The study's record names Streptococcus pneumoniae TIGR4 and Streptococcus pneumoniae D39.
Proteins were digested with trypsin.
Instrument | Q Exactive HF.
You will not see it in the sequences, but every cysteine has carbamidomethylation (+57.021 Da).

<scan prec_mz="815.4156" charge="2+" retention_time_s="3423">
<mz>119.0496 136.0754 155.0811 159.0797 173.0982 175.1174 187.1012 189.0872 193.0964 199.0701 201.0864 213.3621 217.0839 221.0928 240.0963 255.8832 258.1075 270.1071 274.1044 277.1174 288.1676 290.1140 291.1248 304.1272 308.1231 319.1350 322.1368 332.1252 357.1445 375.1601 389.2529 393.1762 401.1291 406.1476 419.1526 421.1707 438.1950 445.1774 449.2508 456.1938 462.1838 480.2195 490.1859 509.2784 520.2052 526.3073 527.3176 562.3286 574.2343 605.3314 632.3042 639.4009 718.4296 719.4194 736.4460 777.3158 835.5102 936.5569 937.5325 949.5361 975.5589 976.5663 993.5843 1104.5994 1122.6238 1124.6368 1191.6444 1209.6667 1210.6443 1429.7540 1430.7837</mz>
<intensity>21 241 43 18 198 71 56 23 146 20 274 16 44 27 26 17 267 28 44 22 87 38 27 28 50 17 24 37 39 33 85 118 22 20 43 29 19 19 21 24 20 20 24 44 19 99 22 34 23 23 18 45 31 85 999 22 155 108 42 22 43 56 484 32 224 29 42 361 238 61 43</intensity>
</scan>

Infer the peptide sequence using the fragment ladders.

With m/z 815.4156 and charge 2+, the precursor has a neutral mass of 1628.817 Da.

Here is the y series, read from the C-terminus and starting from water plus a proton (19.018):
y1 175.1174: +156.0996 = R
y3 389.2529: +214.1355 = perhaps L/I + T (order unknown)
y4 526.3073: +137.0544 = H
y5 639.4009: +113.0936 = L/I
y6 736.4460: +97.0451 = P
y7 835.5102: +99.0642 = V
y8 936.5569: +101.0467 = T
y9 993.5843: +57.0274 = G
y10 1122.6238: +129.0395 = E
y11 1209.6667: +87.0429 = S
y13 1429.7540: +220.0873 = perhaps G + Y (order unknown)
What remains between the final y ion and the whole peptide (MH+)? 200.07 = perhaps A + E (order unknown)

b ladder (N-terminus first), start = proton (1.007):
b2 201.0864: +200.0791 = perhaps A + E (order unknown)
b3 258.1075: +57.0211 = G
b4 421.1707: +163.0632 = Y

That gives [200.0791]GYSEGTVPLH[214.1355]R; these steps do not settle the rest. Read L as L or I.

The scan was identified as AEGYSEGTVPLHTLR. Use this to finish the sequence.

- AE: calculated 200.080, observed 200.0791
- TL: calculated 214.132, observed 214.1355
Calculated mass 1628.816 Da; observed 1628.817 Da.

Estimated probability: 0.99
Labelled peaks: 736.45 y6, 993.58 y9, 1209.67 y11, 201.09 b2, 258.11 b3, 136.08 imm. Y, 1122.62 y10, 835.51 y7, 193.10 internal-GY-CO, 393.18 a4, 936.56 y8, 526.31 y4, 389.25 y3, 719.42 y6-NH3, 175.12 y1, 1429.75 y13, 976.57 y9-NH3, 308.12 internal-GYS, 639.40 y5, 274.10 internal-SEG, 509.28 y4-NH3, 975.56 y9-H2O, 1191.64 y11-H2O, 290.11 internal-GYS-H2O, 1104.60 y10-H2O, 718.43 y6-H2O, 421.17 b4, 221.09 internal-GY, 240.10 b3-H2O, 490.19 b5-H2O, 605.33 y11++, 777.32 b8-H2O, 449.25 internal-PLHT